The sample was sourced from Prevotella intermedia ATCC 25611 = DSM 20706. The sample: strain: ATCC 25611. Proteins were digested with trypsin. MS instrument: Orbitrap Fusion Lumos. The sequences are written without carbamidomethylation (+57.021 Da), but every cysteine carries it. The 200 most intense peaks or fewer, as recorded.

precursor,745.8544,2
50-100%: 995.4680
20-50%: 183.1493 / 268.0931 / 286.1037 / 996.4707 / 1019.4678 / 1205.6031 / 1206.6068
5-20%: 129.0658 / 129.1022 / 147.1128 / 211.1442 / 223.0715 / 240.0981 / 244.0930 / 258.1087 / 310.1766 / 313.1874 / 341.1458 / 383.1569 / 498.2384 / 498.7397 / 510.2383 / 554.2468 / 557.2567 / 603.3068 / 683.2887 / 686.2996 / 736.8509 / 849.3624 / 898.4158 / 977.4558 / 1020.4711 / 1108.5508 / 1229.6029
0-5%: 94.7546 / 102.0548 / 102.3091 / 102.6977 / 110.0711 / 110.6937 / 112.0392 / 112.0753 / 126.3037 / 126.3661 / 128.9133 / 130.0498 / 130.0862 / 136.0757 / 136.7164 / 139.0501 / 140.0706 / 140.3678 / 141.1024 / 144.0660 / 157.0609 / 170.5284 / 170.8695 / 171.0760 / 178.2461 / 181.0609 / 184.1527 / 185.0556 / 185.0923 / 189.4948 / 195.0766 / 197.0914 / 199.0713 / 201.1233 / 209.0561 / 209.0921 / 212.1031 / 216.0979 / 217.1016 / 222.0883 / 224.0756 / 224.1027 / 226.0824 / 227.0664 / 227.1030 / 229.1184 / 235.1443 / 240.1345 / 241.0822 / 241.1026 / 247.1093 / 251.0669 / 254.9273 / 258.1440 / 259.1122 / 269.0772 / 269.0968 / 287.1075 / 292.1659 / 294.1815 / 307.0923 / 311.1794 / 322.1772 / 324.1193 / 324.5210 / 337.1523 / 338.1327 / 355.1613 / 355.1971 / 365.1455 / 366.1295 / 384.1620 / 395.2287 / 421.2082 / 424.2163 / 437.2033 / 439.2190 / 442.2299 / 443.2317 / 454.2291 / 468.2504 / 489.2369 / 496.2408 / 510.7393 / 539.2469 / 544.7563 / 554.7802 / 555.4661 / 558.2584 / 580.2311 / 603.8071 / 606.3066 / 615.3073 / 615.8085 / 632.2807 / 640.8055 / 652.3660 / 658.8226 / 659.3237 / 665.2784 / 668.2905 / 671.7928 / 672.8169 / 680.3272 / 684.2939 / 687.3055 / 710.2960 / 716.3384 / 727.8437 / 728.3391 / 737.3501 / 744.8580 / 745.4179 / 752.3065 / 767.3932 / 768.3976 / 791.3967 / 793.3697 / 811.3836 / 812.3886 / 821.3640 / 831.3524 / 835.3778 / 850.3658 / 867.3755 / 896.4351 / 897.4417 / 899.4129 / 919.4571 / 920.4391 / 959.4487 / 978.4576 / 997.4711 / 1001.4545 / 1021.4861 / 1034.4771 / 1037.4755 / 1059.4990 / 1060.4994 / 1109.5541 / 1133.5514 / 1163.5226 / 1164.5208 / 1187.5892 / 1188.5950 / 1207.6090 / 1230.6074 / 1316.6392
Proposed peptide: (ac)-NEPIPSKEDEYK [85%] or other [15%]
PTMs: acetylation on the N-terminus
Error: +0.4 ppm
Intensity explained: 73%
Neutral mass: 1489.694 Da
Residues the ladder does not order: none
Assignments: immonium E at 102.05; a1 at 129.07; y1-H2O at 129.10; y1-NH3 at 130.09; immonium Y at 136.08; y1 at 147.11; b1 at 157.06; internal-PI-CO at 183.15; internal-PI-CO M+1 at 184.15; internal-PS at 185.09; internal-EP-H2O at 209.09; internal-PI at 211.14; internal-EP at 227.10; internal-KE-H2O at 240.13; a2 at 258.11; internal-KE at 258.14; a2 M+1 at 259.11; b2-H2O at 268.09; b2-NH3 at 269.08; b2-H2O M+1 at 269.10; b2 at 286.10; b2 M+1 at 287.11; y2-H2O at 292.17; y2 at 310.18; y2 M+1 at 311.18; internal-PSK at 313.19; a3 at 355.16; b3-H2O at 365.15; b3-NH3 at 366.13; b3 at 383.16; b3 M+1 at 384.16; internal-PIPS at 395.23; y3-H2O at 421.21; y3 at 439.22; internal-PSKE at 442.23; internal-PSKE M+1 at 443.23; y8-H2O 2+ at 489.24; b4 at 496.24; y8 2+ at 498.24; y8 2+ M+1 at 498.74; y4 at 554.25; y9 2+ at 554.78; internal-PSKED at 557.26; internal-PSKED M+1 at 558.26; y10 2+ at 603.31; y10 2+ M+1 at 603.81; internal-PIPSKE at 652.37; y11-H2O 2+ at 658.82; y11-H2O 2+ M+1 at 659.32; y5-H2O at 665.28; b6 at 680.33; y5 at 683.29; y5 M+1 at 684.29; internal-PSKEDE at 686.30; internal-PSKEDE M+1 at 687.31; precursor-H2O 2+ at 736.85; precursor-H2O 2+ M+1 at 737.35; b7-NH3 at 791.40; y6-H2O at 793.37; y6 at 811.38; y6 M+1 at 812.39; y7 at 898.42; y7 M+1 at 899.41; b8-H2O at 919.46; b8-NH3 at 920.44; y8-H2O at 977.46; y8-H2O M+1 at 978.46; y8 at 995.47; y8 M+1 at 996.47; y8 M+2 at 997.47; b9-H2O at 1034.48; y9 at 1108.55; y9 M+1 at 1109.55; b10-H2O at 1163.52; b10-H2O M+1 at 1164.52; y10-H2O at 1187.59; y10-H2O M+1 at 1188.60; y10 at 1205.60; y10 M+1 at 1206.61; y10 M+2 at 1207.61; y11-H2O at 1316.64